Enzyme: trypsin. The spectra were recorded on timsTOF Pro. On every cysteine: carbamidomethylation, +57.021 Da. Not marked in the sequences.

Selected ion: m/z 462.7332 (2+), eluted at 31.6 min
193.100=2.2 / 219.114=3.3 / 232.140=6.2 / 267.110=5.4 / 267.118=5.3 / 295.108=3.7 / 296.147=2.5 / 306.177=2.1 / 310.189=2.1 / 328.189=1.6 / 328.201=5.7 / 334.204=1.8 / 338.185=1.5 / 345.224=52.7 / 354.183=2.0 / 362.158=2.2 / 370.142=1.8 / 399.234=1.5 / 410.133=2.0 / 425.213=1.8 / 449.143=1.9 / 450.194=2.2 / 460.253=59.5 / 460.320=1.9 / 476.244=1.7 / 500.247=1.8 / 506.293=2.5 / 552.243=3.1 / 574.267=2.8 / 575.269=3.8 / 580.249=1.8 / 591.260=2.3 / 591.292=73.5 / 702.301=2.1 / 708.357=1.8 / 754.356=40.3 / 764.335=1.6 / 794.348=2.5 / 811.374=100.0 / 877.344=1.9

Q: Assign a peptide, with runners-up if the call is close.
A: LGYMDIGR 99%

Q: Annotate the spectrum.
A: y2 232.140; y5²⁺ 296.147; a3 306.177; y3-NH3 328.201; y3 345.224; y4 460.253; y5-NH3 574.267; b5 580.249; y5 591.292; y6 754.356; y7-NH3 794.348; y7 811.374